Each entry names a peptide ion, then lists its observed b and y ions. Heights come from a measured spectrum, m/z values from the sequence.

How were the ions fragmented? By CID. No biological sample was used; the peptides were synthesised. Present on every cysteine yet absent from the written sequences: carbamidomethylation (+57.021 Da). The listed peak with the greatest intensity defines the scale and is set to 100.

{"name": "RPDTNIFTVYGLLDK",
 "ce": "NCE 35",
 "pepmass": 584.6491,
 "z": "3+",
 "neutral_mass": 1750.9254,
 "masses": [244.658,254.161,262.140,273.168,292.643,349.185,369.188,375.224,404.234,422.719,454.758,470.236,473.243,488.308,522.777,528.292,545.329,584.279,604.309,632.820,689.362,692.380,697.363,708.393,745.904,749.893,798.419,803.417,807.461,844.431,908.509,945.479,1044.547,1055.577],
 "heights": [4,7,7,4,30,15,11,11,7,22,22,15,33,19,52,22,67,4,56,15,33,11,44,100,48,7,4,44,19,11,33,4,4,11],
 "annotation": ["y4++","b2+","y2+","y5++","b5++","b6++","b3+","y3+","y7++","b7++","y8++","b4+","b8++","y4+","b9++","y9++","y5+","b5+","b10++","b11++","b12++","y12++","b6+","y6+","b13++","y13++","y14++","b14++","y7+","b7+","y8+","b8+","b9+","y9+"]}

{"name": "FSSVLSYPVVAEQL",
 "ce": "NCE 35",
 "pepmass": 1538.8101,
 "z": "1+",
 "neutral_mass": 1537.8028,
 "masses": [534.292,559.309,755.430,784.388,918.493,980.509,1005.525,1079.577,1118.609,1150.614,1217.678,1279.657,1304.710,1407.715],
 "heights": [1,3,100,4,21,4,11,12,11,5,2,11,4,23],
 "annotation": ["b5+","y5+","y7+","b7+","y8+","b9+","y9+","b10+","y10+","b11+","y11+","b12+","y12+","b13+"]}

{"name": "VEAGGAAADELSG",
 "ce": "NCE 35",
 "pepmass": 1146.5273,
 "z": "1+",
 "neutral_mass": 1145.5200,
 "masses": [485.235,556.273,627.310,662.299,733.336,742.337,790.358,847.379,871.379,918.416,984.463,1071.495],
 "heights": [1,9,10,3,1,19,4,9,34,20,100,47],
 "annotation": ["b6+","b7+","b8+","y7+","y8+","b9+","y9+","y10+","b10+","y11+","b11+","b12+"]}

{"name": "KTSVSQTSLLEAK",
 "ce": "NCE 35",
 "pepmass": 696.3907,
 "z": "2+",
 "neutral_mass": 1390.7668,
 "masses": [218.150,230.150,316.174,317.182,330.700,347.193,366.698,381.224,410.214,416.250,445.253,460.277,488.769,503.282,523.298,538.303,573.361,581.819,587.819,623.338,631.341,632.343,660.393,732.389,761.440,819.421,889.499,932.505,976.531,1045.589,1075.599,1162.631,1174.631,1245.668,1263.679],
 "heights": [22,7,4,7,26,18,3,7,1,15,7,27,4,15,5,7,22,21,16,21,45,75,41,13,45,10,23,20,89,25,24,72,72,53,100],
 "annotation": ["y2+","b2+","b6++","b3+","y6++","y3+","b7++","y7++","b8++","b4+","y8++","y4+","y9++","b5+","b10++","y10++","y5+","y11++","b11++","b12++","b6+","y12++","y6+","b7+","y7+","b8+","y8+","b9+","y9+","b10+","y10+","y11+","b11+","b12+","y12+"]}

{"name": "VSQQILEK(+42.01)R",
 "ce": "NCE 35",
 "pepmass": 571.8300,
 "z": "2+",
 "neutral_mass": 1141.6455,
 "masses": [175.119,187.108,315.166,345.224,414.751,443.225,474.267,478.780,522.296,556.309,587.351,669.393,700.435,798.436,828.494,956.552,968.541,1043.584],
 "heights": [5,1,2,30,2,16,64,36,25,42,100,25,42,10,36,5,12,2],
 "annotation": ["y1+","b2+","b3+","y2+","y6++","b4+","y3+","y7++","y8++","b5+","y4+","b6+","y5+","b7+","y6+","y7+","b8+","y8+"]}